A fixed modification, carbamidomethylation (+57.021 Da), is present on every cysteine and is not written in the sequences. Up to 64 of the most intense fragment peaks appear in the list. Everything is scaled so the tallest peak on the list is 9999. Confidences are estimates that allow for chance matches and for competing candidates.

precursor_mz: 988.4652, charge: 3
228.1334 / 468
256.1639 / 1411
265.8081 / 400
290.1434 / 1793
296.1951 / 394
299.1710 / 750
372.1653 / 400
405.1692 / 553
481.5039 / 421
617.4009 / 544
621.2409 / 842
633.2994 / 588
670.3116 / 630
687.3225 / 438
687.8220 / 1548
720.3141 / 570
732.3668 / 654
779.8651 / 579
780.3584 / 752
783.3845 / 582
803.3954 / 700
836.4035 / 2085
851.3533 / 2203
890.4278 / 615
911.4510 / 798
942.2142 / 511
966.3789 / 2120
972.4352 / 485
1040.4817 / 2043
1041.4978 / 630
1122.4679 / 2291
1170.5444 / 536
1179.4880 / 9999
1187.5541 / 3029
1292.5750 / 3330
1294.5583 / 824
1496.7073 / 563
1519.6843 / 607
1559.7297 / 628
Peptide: LPESENLQEFWANLIGGVDMVTDDDR
Assignment confidence: confident, 99%
Modifications: none; Calculated mass: 2962.3655 Da; Precursor error: +2.8 ppm; Intensity explained: 68%; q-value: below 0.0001; Protein: Fatty acid synthase (Fasn, P19096); Location: 13-38; Taxon: Mus musculus; Observed mass: 2962.374 Da; Order not fixed by the main ion series: L1-N6, W11-A12, N13-L14, G17-V18, T22-D23, D25-R26
Fragment assignments:
290.1434 y2 +DR
405.1692 y3 +D
621.2409 y5 +TD
720.3141 y6 +V
851.3533 y7 +M
966.3789 y8 +D
1122.4679 y10 +GV
1179.4880 y11 +G
1292.5750 y12 +I
1519.6843 y14 +NL
670.3116 b6
783.3845 b7 +L
911.4510 b8 +Q
1040.4817 b9 +E
1187.5541 b10 +F
228.1334 internal NL
299.1710 internal ANL
372.1653 internal WAN

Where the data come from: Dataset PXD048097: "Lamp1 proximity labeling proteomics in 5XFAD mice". The biological material was derived from Mus musculus. Protease: trypsin. The spectra come from Q Exactive, and fragmentation was by HCD.